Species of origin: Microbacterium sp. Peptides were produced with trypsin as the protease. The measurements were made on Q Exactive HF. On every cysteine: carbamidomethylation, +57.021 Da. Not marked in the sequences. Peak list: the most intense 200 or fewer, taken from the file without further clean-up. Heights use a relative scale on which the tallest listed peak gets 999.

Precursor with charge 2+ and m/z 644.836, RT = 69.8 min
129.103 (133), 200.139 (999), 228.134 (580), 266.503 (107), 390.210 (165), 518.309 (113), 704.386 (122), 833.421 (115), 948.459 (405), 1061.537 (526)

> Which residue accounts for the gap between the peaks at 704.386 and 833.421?
With a residue mass of 129.043, glutamate (E) matches the gap of 129.035.

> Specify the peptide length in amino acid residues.
A total of 11 residues.

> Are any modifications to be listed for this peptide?
No modification to report.

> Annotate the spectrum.
390.210 -> y4 | 518.309 -> y5 | 704.386 -> y6 | 833.421 -> y7 | 948.459 -> y8 | 1061.537 -> y9 | 228.134 -> b2 | 200.139 -> a2

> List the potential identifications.
NLLDEWKASGR (confidence 99%)

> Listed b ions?
b2.